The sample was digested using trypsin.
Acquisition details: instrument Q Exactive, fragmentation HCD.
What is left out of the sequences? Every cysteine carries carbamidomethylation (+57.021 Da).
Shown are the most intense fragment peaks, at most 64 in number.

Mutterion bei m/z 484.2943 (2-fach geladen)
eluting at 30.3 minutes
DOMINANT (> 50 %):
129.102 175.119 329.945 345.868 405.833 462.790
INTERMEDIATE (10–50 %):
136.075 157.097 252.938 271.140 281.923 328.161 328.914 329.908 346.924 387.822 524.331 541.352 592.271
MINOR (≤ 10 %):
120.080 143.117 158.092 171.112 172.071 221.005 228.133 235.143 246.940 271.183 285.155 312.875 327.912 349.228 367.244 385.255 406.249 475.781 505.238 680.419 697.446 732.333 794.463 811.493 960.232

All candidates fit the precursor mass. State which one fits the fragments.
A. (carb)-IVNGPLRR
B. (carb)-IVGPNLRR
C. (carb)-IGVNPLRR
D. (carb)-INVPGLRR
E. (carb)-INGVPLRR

(carb)-INGVPLRR, labeled E. b and y ions with a match: 6 for A, 4 for B, 6 for C, 7 for D and 10 for E.

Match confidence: high, 90%
Assignments:
mz,ion
129.102,a1
157.097,b1
158.092,y1-NH3
175.119,y1
271.140,b2
271.183,y4(2+)
328.161,b3
349.228,y6(2+)
367.244,internal PLR
406.249,y7(2+)
475.781,precursor-NH3(2+)
524.331,y4-NH3
541.352,y4
680.419,y6-NH3
697.446,y6
794.463,y7-NH3
811.493,y7